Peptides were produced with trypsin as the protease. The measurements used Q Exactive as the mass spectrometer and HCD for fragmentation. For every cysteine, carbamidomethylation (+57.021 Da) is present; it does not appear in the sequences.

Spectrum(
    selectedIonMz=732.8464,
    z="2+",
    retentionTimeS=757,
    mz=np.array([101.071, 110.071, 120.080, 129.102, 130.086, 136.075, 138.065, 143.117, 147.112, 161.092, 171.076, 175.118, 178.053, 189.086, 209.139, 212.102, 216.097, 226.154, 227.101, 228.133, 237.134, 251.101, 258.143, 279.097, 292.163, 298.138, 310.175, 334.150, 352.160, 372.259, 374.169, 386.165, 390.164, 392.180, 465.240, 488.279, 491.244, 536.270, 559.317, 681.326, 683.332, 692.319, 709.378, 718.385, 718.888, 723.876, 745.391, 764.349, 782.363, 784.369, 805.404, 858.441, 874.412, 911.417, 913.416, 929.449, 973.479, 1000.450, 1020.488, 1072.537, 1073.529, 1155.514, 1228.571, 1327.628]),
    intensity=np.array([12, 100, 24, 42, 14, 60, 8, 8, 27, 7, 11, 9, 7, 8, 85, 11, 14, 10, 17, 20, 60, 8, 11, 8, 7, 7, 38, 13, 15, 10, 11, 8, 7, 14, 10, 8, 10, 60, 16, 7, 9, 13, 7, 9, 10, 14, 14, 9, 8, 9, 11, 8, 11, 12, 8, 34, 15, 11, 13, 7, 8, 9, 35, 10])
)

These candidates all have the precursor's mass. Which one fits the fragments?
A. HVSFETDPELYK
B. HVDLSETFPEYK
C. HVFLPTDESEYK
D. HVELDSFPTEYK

B = HVDLSETFPEYK. Matches among the b and y ions: 7 for A, 15 for B, 6 for C and 7 for D.

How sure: 90%
Fragment assignments: Imm-H = 110.071 | Imm-F = 120.080 | y1-H2O = 129.102 | y1-NH3 = 130.086 | Imm-Y = 136.075 | y1 = 147.112 | a2 = 209.139 | int(PE) = 227.101 | b2 = 237.134 | y2-H2O = 292.163 | y2 = 310.175 | b3-H2O = 334.150 | b3 = 352.160 | int(FPE) = 374.169 | int(PEY) = 390.164 | b4 = 465.240 | y4 = 536.270 | b6 = 681.326 | y5 = 683.332 | b7-H2O = 764.349 | b7 = 782.363 | y6 = 784.369 | b8-H2O = 911.417 | y7 = 913.416 | b8 = 929.449 | y8 = 1000.450 | b10 = 1155.514 | y10 = 1228.571 | y11 = 1327.628